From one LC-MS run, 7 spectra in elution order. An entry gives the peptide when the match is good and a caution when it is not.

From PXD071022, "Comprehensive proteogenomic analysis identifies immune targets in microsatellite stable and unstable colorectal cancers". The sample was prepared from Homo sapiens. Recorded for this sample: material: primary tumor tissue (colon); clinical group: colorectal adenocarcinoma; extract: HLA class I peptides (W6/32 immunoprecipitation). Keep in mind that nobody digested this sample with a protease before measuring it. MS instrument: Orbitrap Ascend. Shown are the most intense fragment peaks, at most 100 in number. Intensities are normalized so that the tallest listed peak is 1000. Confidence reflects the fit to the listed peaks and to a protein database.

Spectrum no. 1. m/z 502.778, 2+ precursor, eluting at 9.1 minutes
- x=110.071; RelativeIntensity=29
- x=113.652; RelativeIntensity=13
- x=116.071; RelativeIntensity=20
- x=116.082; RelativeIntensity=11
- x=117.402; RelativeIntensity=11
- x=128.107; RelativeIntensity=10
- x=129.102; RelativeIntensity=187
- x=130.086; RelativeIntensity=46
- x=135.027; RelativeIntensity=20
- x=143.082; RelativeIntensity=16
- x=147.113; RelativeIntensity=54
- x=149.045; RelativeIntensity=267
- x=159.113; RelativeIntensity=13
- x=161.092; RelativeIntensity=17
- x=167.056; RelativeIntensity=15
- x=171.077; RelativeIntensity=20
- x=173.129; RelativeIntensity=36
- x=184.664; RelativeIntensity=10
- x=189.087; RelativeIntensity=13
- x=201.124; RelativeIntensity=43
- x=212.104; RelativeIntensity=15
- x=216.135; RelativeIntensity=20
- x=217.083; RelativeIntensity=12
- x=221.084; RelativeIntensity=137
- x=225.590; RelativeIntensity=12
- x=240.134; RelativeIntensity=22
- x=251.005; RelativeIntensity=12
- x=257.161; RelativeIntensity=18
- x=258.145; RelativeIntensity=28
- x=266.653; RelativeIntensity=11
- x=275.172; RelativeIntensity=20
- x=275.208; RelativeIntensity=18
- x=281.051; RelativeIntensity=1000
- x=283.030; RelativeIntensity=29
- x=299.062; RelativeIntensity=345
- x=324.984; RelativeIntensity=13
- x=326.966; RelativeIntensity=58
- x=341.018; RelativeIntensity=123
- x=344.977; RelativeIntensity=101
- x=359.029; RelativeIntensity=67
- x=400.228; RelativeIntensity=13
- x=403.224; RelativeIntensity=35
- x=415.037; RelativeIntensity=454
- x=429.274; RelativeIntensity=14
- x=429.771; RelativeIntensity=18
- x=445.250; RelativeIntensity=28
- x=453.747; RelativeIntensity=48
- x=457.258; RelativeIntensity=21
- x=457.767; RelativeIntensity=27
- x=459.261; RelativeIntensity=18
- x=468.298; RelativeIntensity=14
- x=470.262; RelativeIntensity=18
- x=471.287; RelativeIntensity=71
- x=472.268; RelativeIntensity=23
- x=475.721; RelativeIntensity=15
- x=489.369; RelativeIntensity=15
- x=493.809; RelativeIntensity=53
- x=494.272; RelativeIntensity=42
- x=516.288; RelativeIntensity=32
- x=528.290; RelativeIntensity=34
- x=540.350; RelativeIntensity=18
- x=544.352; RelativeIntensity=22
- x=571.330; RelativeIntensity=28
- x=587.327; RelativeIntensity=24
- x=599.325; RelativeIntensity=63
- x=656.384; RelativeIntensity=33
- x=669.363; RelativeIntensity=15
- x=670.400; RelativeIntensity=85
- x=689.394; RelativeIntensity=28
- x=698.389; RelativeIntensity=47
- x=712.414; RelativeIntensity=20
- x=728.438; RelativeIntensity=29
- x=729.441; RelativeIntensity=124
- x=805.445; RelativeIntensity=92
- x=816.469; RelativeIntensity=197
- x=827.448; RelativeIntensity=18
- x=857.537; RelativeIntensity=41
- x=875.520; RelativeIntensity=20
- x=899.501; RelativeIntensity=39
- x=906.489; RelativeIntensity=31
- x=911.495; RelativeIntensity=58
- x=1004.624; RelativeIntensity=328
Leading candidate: STSGQIRQK [good]
Modifications: none | Molecular formula: C40H73N15O15 | Monoisotopic mass: 1003.5411 Da | Species: Homo sapiens
Fragment assignments:
m/z 129.102: y1-H2O
m/z 130.086: y1-NH3
m/z 147.113: y1
m/z 161.092: a2
m/z 171.077: b2-H2O
m/z 189.087: b2
m/z 257.161: y2-H2O
m/z 258.145: y2-NH3
m/z 275.172: y2
m/z 400.228: y7-NH3²⁺
m/z 459.261: y8²⁺
m/z 544.352: y4
m/z 712.414: y6-NH3
m/z 729.441: y6
m/z 816.469: y7
m/z 899.501: y8-H2O

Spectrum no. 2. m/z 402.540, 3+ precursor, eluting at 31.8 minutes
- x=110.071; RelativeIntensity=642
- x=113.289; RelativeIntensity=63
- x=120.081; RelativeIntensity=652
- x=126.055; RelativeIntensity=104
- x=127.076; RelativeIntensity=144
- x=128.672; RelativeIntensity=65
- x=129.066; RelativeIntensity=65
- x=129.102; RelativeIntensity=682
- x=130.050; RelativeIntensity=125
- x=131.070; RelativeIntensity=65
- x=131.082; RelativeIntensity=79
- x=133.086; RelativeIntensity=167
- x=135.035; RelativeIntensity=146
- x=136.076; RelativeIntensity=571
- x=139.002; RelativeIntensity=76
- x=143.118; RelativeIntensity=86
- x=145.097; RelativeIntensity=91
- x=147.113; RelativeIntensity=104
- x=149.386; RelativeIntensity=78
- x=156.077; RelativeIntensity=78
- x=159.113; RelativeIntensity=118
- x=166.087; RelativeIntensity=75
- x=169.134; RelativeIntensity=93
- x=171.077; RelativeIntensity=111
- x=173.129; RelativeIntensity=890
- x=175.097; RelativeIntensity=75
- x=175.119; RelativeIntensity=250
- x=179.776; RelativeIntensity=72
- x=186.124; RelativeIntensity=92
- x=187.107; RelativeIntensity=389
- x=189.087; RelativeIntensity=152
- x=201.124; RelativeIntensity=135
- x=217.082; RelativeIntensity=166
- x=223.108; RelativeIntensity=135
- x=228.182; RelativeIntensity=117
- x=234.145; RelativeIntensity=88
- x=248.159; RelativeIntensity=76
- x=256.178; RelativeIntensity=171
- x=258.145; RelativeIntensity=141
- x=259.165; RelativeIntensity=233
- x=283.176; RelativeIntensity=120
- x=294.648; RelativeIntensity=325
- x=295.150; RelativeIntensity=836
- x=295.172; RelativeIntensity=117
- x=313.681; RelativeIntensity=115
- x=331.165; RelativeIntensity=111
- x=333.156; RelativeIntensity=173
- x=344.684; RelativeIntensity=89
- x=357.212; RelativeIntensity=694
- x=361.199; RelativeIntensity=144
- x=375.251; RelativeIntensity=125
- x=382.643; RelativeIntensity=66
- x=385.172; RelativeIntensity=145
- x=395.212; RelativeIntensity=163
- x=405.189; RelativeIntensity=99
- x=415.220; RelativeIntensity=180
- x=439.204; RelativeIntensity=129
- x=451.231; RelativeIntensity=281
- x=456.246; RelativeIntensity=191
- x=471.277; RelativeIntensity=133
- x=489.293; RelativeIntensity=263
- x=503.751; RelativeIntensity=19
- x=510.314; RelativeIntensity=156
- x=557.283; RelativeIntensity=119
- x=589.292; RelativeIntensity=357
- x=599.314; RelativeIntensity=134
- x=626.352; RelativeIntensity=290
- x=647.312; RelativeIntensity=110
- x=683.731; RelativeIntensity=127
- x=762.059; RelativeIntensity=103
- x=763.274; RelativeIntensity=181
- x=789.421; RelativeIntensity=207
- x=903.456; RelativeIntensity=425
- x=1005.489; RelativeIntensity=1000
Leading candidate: TVSEYHWRK [good]
Modifications: none | Molecular formula: C55H80N16O15 | Monoisotopic mass: 1204.5989 Da | Species: Homo sapiens
Fragment assignments:
m/z 110.071: H immonium
m/z 129.102: y1-H2O
m/z 136.076: Y immonium
m/z 147.113: y1
m/z 173.129: a2
m/z 201.124: b2
m/z 313.681: y4²⁺
m/z 395.212: y5²⁺
m/z 489.293: y3
m/z 626.352: y4
m/z 789.421: y5
m/z 1005.489: y7

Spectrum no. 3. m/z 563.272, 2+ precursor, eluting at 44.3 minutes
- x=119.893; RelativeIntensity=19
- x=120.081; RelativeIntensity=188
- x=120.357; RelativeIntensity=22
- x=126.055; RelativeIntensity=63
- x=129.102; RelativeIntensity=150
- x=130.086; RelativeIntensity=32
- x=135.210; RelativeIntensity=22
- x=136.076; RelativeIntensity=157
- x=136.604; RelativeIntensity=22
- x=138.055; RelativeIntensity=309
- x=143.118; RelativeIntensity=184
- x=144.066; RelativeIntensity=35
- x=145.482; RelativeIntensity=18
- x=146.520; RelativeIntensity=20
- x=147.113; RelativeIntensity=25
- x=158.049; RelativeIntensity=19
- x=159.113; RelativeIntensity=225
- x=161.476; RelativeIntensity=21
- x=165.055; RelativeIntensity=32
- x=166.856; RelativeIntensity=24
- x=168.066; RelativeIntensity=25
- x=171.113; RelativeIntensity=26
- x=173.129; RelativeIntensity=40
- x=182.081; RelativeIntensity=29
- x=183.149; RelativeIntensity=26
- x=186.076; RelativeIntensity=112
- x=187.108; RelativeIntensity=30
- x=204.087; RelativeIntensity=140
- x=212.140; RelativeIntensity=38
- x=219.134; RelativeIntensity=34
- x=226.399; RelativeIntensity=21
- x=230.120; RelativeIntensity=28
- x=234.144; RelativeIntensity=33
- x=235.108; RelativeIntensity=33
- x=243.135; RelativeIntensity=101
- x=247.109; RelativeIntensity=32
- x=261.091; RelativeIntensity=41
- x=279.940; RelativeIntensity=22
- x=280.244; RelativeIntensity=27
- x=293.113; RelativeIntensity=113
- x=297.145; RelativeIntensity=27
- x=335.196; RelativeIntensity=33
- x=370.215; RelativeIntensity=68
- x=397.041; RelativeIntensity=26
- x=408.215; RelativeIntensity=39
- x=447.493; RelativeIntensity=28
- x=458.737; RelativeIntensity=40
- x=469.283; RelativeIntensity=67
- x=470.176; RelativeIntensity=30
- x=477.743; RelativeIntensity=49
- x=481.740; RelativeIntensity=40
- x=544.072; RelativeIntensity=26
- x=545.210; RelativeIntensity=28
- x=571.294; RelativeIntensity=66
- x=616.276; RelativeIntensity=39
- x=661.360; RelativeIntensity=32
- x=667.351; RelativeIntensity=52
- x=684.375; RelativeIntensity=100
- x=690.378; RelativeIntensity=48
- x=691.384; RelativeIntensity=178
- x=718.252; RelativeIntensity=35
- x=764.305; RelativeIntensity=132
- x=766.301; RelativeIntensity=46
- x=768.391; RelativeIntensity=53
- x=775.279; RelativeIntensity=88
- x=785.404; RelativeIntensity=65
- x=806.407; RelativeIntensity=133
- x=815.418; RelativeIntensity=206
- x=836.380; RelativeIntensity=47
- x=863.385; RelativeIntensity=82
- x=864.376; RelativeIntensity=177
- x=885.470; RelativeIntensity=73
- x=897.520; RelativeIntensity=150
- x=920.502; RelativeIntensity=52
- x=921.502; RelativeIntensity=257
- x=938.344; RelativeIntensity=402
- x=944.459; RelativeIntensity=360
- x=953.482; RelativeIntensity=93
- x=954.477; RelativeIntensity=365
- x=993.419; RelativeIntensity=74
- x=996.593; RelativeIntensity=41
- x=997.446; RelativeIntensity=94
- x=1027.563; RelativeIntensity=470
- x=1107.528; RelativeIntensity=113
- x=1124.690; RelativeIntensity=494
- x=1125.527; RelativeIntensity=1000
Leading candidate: KGRNDLMEY [good]
Modifications: none | Molecular formula: C47H76N14O16S | Monoisotopic mass: 1124.5284 Da | Species: Homo sapiens
Fragment assignments:
m/z 136.076: Y immonium
m/z 182.081: y1
m/z 293.113: y2-H2O
m/z 408.215: b7²⁺
m/z 571.294: b5
m/z 667.351: b6-NH3
m/z 684.375: b6
m/z 766.301: y6-H2O
m/z 815.418: b7
m/z 944.459: b8
m/z 997.446: y8

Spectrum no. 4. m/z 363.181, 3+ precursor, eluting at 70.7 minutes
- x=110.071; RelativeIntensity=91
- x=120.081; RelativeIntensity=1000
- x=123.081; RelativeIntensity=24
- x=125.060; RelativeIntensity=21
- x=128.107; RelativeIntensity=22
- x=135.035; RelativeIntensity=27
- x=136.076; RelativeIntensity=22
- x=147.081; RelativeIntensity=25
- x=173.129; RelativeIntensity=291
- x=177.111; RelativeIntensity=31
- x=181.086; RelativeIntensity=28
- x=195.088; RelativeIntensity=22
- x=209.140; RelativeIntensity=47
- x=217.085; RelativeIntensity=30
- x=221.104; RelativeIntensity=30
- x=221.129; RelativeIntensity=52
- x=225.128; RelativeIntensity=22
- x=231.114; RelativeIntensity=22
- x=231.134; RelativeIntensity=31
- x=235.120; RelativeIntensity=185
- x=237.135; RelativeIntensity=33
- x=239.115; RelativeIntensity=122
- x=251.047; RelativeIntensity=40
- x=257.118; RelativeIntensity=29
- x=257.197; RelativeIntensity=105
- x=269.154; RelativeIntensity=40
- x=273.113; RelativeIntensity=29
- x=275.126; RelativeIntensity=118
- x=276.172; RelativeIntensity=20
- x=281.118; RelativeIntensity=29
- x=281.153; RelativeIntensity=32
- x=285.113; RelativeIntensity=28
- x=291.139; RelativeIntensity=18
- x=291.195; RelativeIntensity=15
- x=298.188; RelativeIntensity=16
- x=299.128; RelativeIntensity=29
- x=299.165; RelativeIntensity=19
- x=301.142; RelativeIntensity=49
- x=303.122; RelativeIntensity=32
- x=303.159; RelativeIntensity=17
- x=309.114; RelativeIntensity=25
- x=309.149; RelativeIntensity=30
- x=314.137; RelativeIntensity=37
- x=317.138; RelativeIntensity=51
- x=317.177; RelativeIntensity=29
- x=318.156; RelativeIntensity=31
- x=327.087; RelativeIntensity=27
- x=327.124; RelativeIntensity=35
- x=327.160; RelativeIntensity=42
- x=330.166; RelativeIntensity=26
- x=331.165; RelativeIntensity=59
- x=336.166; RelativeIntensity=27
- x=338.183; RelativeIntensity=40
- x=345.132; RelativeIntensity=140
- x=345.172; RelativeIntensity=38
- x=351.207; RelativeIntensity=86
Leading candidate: no reliable match

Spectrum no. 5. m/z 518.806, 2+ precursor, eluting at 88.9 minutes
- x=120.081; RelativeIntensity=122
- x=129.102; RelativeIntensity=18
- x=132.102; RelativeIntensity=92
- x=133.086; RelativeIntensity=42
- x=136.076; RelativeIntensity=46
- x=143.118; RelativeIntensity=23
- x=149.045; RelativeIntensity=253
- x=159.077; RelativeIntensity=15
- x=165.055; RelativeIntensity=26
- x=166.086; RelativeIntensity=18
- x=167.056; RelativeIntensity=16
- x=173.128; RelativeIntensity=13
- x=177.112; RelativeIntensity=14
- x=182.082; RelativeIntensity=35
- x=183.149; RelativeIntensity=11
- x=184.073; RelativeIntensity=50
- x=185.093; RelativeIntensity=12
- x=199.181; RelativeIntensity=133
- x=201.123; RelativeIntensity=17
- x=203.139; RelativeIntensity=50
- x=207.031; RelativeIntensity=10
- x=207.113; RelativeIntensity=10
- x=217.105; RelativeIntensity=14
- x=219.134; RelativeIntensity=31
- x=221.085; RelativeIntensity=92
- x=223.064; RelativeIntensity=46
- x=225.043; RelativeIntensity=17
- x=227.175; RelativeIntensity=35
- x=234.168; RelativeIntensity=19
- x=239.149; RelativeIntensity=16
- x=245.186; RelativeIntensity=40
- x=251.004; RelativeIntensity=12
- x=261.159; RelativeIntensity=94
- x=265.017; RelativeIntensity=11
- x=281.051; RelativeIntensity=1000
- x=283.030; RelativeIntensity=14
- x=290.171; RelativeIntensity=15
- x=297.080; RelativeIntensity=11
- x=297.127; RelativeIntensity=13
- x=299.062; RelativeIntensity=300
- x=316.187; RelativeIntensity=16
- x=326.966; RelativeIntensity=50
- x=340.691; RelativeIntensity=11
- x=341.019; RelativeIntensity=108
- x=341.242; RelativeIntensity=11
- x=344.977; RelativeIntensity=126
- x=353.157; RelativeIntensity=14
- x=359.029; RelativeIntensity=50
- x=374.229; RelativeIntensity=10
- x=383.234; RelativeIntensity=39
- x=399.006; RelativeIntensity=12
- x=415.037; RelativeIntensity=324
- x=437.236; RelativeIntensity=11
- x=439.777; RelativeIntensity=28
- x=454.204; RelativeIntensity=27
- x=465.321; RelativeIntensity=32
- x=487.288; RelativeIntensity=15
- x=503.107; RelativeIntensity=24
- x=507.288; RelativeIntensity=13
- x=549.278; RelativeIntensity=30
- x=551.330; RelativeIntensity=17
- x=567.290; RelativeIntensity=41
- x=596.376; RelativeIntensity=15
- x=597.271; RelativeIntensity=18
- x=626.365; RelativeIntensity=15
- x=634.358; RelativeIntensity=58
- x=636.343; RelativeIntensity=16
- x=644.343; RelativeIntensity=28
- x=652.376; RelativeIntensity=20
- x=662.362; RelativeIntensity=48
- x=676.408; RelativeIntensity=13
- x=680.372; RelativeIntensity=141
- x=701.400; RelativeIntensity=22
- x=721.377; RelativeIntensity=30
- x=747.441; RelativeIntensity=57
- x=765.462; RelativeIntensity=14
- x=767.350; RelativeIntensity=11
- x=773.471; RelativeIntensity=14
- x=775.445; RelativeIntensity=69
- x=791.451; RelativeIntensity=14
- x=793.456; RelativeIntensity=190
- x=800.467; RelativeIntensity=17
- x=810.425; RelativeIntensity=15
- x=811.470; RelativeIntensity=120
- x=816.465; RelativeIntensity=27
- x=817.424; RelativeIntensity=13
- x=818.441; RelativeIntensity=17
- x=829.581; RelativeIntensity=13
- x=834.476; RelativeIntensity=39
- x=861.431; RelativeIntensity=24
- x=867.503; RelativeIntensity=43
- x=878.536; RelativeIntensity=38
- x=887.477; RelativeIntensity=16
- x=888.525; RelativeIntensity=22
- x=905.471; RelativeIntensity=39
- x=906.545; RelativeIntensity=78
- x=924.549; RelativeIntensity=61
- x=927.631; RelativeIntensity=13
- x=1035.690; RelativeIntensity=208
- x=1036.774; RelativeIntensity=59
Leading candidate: SASKIFISAL [good]
Modifications: none | Molecular formula: C48H81N11O14 | Monoisotopic mass: 1035.5964 Da | Species: Homo sapiens
Fragment assignments:
m/z 120.081: F immonium
m/z 132.102: y1
m/z 159.077: b2
m/z 203.139: y2
m/z 290.171: y3
m/z 487.288: b5
m/z 634.358: b6
m/z 747.441: b7
m/z 816.465: b8-H2O
m/z 834.476: b8
m/z 878.536: y8

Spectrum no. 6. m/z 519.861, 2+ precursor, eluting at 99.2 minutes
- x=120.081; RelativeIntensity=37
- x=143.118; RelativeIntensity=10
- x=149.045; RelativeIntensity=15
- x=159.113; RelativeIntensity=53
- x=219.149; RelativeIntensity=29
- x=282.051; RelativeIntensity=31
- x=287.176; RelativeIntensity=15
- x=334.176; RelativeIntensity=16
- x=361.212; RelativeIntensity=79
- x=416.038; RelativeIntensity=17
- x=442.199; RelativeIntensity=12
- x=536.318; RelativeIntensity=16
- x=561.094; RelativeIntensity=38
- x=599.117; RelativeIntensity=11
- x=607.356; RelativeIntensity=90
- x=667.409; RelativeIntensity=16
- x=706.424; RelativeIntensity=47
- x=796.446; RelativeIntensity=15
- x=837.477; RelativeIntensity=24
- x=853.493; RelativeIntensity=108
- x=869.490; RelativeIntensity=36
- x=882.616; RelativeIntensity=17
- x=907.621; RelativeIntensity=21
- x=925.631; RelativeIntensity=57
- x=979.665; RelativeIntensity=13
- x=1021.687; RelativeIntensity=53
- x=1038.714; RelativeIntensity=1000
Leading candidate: RALLRLLAL [tentative]
Fragment assignments:
m/z 219.149: b4-NH3²⁺
m/z 882.616: y8
m/z 907.621: b8
m/z 1038.714: p
Looks chimeric with: SVFVATFLR [z=2] - b3 334.176, y4 536.318, y5 607.356, y6 706.424, y7 853.493

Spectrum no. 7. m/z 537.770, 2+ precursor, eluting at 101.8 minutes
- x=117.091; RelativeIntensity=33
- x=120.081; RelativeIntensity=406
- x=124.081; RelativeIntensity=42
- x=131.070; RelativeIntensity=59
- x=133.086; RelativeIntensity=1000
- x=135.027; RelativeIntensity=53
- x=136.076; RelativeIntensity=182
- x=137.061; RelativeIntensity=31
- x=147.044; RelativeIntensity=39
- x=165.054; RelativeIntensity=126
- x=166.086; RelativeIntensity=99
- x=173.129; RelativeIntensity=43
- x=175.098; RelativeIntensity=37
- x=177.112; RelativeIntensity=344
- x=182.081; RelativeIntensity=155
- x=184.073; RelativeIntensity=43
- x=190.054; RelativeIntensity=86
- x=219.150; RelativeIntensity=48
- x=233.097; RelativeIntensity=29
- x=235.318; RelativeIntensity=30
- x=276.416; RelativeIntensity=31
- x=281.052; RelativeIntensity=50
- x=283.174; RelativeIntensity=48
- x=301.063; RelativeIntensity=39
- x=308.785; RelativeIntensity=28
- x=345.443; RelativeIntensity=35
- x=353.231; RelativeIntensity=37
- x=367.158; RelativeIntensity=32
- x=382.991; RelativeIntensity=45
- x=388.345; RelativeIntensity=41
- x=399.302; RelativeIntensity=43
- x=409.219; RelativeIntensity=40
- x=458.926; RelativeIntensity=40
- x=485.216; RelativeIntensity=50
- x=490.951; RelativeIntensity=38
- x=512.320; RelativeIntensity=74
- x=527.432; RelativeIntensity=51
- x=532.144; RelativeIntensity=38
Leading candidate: not identified